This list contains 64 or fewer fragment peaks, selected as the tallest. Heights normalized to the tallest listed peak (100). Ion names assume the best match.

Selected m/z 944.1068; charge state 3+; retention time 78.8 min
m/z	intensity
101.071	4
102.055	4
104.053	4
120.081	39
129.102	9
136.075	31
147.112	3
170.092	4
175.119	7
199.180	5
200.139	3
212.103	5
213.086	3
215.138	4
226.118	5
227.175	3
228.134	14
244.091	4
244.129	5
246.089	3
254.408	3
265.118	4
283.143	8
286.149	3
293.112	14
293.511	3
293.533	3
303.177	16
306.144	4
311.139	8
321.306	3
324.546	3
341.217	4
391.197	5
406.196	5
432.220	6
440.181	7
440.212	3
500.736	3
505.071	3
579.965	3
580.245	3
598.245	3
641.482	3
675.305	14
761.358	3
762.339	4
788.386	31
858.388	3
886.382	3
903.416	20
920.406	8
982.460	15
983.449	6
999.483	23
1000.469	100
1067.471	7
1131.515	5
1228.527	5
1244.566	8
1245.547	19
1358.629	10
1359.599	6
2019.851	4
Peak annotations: 175.119 y1, 303.177 y2, 432.220 y3, 675.305 y5, 788.386 y6, 903.416 y7, 1000.469 y8, 500.736 y8²⁺, 1131.515 y9, 1245.547 y10, 1358.629 y11, 391.197 b3, 762.339 b6, 920.406 b8, 1067.471 b9, 286.149 y2-NH3, 886.382 y7-NH3, 982.460 y8-H2O, 983.449 y8-NH3, 1228.527 y10-NH3, 199.180 internal IL-CO, 200.139 internal LN-CO, 213.086 internal PN(deam), 227.175 internal IL, 228.134 internal LN, 244.091 internal DQ, 244.129 internal N(deam)K, 246.089 internal NM, 265.118 internal YE-CO, 283.143 internal FY-CO, 293.112 internal YE, 306.144 internal SAF, 311.139 internal FY, 341.217 internal ILN, 406.196 internal YEI, 440.181 internal FYE, 440.212 internal PN(deam)LN, 101.071 imm. Q, 102.055 imm. E, 104.053 imm. M, 120.081 imm. F, 136.075 imm. Y
Suggested sequence: FN(deam)KDQQSAFYEILNMPN(deam)LNEEQR (confidence 80%); else something unlisted (confidence 20%)

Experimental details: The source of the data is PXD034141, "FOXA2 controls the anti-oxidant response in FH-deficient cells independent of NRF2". The sample was prepared from Mus musculus. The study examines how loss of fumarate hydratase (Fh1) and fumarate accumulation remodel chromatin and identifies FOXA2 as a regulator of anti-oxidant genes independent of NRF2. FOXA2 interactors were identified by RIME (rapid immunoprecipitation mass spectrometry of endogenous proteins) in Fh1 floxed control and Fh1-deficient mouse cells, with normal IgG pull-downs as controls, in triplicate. Sample details: strain: Fh1fl/fl cell line; material: cells; genotype: wild type (Fh1 floxed); time: 48 hours culture; extract: RIME immunoprecipitation, on-bead tryptic digest. The sample was digested using trypsin. The instrument was Q Exactive HF, and the fragmentation method was HCD.